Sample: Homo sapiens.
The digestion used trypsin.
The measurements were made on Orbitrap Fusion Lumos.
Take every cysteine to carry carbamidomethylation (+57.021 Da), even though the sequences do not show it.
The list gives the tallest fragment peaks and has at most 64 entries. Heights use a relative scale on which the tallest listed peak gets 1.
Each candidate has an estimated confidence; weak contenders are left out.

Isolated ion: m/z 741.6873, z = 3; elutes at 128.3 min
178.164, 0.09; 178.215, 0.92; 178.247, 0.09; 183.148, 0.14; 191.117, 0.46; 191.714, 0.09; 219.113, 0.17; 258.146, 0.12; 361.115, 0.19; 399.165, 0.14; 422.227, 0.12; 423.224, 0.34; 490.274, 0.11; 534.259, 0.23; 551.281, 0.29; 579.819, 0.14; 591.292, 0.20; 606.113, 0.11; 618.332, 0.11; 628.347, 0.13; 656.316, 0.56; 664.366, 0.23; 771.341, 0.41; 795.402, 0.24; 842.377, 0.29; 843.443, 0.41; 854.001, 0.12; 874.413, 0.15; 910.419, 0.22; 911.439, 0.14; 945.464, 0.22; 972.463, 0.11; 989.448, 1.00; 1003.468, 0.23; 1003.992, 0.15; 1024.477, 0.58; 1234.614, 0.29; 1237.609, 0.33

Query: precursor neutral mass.
2222.040 Da, where the mass equals 3 times (m/z − 1.00728).

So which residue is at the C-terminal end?
That is lysine (K).

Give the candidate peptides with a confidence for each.
1. FADTRPWDPLNDMIQFEK, 0.99

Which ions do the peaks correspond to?
a2 191.12, b2 219.11, y2-H2O 258.15, NDM internal 361.12, PWD internal 399.17, y3 423.22, y4-NH3 534.26, y4 551.28, b5 591.29, y5 664.37, b13-H2O^2 771.34, y6 795.40, b7 874.41, y15^2 945.46, b8 989.45, y8 1024.48, y10 1234.61

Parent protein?
Oxysterol-binding protein-related protein 8 (OSBPL8, Q9BZF1), residues 745 to 762.

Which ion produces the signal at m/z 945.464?
The ion at m/z 945.464 is y15^2, corresponding to the last 15 residues (TRPWDPLNDMIQFEK), charge 2+.

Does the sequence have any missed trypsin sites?
No, none.

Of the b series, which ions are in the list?
b2, b5, b7 and b8.